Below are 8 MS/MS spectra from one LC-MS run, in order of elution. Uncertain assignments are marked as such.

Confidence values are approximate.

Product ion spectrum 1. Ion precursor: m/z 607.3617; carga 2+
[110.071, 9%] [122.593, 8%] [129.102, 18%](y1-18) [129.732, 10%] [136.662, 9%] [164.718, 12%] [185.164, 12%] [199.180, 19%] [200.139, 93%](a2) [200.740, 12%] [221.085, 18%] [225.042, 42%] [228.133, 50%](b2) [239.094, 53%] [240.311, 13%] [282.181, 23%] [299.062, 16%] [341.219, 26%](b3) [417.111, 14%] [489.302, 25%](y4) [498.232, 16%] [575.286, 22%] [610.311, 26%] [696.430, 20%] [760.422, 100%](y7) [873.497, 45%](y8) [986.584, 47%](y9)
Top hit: NILLGVDTQLK (0.90)
Calculated monoisotopic mass: 1212.7078 Da
Neutral mass: 1212.709 Da

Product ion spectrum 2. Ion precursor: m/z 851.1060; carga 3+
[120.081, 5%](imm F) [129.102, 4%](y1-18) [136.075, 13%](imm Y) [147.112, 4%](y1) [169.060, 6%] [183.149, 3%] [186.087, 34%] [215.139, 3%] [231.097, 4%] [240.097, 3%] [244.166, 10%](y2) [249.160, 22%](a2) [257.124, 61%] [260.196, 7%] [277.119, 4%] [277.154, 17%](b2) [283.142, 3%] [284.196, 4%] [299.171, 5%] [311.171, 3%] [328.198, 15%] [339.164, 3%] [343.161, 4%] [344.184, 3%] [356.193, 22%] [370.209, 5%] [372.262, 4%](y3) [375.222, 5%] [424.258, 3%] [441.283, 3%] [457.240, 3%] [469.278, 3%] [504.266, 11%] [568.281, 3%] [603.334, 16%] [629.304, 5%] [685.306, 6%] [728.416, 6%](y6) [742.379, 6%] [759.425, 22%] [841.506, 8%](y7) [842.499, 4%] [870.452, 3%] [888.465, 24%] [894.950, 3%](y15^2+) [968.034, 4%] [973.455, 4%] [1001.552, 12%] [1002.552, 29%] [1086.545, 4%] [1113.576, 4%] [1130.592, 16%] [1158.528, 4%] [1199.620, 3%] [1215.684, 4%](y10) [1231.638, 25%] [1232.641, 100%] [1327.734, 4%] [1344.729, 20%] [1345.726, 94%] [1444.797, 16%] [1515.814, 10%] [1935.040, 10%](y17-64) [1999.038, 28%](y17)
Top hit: LYFEPLTEEDVM[Oxidation]NIINLEKPK (0.90)
Calculated monoisotopic mass: 2550.2927 Da
Protein match: Carbamoyl phosphate synthase large chain (carB, P63739)
Protein positions: 608-628
Neutral mass: 2550.296 Da
Looks chimeric with: GQAVITEIEGVVEDIK (2+, m/z 850.46): 186.09 (b2), 257.12 (b3), 260.20 (y2), 356.19 (b4), 375.22 (y3), 469.28 (b5), 504.27 (y4), 603.33 (y5), 759.43 (y7), 888.47 (y8), 1001.55 (y9), 1130.59 (y10), 1231.64 (y11), 1344.73 (y12)

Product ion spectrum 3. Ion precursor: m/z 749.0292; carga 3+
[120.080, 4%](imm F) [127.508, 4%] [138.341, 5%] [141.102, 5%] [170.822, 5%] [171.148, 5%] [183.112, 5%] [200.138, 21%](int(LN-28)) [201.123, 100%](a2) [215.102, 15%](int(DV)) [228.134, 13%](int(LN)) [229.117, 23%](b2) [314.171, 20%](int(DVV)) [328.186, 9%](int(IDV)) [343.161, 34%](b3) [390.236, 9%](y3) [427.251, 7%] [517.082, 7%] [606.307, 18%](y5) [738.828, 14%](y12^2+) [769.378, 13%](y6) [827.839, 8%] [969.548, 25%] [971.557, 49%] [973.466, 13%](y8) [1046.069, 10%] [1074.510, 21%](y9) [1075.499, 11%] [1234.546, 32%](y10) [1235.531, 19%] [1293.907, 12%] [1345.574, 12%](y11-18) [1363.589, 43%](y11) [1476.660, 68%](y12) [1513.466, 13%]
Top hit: DLNIDVVLEC[Carbamidomethyl]TGFYTDKDK (0.99)
Calculated monoisotopic mass: 2244.0620 Da
Neutral mass: 2244.066 Da

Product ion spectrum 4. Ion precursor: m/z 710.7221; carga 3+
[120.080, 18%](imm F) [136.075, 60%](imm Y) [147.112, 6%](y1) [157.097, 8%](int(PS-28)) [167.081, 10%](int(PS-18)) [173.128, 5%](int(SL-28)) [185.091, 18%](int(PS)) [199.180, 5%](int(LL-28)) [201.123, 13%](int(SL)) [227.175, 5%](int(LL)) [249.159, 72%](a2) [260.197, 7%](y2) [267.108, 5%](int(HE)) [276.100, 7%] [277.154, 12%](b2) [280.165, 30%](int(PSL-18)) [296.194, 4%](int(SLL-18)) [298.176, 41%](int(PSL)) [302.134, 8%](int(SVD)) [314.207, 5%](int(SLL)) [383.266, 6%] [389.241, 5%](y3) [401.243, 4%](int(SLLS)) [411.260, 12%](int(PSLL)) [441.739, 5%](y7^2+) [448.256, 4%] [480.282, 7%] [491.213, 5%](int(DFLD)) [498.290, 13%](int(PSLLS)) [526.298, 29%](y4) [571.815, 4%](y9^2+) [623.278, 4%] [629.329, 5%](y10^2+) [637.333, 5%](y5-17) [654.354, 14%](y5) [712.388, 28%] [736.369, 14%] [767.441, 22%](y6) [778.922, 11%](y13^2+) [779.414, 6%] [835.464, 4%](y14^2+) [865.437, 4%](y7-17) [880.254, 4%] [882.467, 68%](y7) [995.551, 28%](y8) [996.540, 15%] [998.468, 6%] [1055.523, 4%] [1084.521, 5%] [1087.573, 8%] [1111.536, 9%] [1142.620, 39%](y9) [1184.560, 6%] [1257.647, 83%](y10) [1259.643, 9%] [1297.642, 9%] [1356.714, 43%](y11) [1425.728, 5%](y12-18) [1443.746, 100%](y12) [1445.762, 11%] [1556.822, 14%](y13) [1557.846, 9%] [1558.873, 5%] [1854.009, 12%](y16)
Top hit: LYPSLLSVDFLDLQHELK (0.99)
Calculated monoisotopic mass: 2129.1409 Da
Neutral mass: 2129.144 Da

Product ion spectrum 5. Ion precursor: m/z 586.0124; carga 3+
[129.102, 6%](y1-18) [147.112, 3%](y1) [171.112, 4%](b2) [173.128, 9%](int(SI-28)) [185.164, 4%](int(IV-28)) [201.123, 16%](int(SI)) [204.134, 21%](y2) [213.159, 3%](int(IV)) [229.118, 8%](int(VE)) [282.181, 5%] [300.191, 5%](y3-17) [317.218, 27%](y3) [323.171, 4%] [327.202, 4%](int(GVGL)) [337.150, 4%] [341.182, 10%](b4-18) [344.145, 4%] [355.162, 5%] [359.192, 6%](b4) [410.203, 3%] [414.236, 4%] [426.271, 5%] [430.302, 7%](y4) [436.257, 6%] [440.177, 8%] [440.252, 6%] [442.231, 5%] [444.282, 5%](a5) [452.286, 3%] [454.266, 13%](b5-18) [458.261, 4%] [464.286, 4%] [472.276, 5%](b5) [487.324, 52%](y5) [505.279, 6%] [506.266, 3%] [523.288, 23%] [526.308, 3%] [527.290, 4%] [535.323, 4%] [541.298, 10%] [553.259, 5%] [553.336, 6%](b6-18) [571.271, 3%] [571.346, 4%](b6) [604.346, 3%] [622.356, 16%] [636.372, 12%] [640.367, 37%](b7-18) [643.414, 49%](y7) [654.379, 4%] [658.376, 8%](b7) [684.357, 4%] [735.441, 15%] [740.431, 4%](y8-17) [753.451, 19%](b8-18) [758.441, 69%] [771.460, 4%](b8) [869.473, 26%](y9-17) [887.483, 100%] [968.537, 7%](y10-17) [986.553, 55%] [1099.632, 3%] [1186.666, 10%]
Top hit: LGTSIVSIVENGVGLLGK (0.99)
Calculated monoisotopic mass: 1755.0142 Da
Protein match: Antibacterial protein (phenol soluble) (psm beta1, H9BRQ3)
Protein positions: 23-40
Neutral mass: 1755.015 Da

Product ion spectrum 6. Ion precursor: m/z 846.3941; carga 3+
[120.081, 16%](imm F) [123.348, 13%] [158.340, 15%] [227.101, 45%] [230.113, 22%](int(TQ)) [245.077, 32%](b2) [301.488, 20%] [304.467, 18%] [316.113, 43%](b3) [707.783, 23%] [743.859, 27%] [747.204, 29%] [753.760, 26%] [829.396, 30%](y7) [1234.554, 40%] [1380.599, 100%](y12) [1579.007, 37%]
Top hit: EDAVWDLTQVFADFAEGDFHPK (0.60)
Neutral mass: 2536.160 Da

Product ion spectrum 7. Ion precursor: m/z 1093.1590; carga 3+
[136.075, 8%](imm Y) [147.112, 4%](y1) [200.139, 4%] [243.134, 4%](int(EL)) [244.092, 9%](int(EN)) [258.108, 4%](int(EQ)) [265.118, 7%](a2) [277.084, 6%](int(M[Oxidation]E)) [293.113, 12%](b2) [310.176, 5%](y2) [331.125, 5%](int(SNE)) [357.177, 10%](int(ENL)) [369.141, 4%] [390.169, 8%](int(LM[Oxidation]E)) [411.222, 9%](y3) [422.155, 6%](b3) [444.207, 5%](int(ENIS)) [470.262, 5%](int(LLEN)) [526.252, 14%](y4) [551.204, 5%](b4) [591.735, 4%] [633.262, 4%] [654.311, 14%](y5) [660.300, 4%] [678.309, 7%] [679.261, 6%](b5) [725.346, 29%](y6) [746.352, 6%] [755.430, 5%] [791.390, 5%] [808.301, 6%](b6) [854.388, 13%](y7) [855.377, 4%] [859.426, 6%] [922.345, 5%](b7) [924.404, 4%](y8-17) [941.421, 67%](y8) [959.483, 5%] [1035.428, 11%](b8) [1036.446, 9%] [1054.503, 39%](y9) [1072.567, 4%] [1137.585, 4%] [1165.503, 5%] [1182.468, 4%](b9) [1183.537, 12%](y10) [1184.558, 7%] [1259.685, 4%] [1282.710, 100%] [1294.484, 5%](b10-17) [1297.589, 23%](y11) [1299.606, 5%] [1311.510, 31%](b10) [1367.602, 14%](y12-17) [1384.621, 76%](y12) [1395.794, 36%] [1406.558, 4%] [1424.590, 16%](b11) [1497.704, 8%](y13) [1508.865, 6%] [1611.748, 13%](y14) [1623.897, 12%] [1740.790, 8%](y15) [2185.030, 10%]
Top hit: YEEEQENLM[Oxidation]ELLENISNEISEAQDTYK (0.99)
Calculated monoisotopic mass: 3276.4504 Da
Neutral mass: 3276.455 Da

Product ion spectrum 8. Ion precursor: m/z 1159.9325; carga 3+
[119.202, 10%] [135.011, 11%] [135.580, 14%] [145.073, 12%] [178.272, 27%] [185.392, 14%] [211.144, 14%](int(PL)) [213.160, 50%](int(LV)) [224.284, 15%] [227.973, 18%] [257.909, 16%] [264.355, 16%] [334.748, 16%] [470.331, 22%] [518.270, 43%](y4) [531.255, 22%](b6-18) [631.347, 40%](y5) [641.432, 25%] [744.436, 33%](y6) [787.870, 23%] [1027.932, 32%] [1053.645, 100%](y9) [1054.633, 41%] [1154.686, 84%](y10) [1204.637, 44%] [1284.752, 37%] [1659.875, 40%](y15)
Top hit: AFTASAGPGLSLMMEAIGLSGMTETPLVIINTQR (0.60)
Neutral mass: 3476.776 Da

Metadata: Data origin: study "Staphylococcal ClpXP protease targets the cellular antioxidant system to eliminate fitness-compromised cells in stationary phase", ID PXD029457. Species: Staphylococcus aureus. The study asks how Staphylococcus aureus maintains population fitness in stationary phase after growth with excess glucose, proposing that acetate-induced protein damage triggers ClpXP-dependent cell death by degrading antioxidant capacity. Proteomes of a clpP mutant and wild type were compared in stationary phase, with three biological replicates per group. Proteolysis: trypsin. Instrument for these spectra: Orbitrap Fusion Lumos.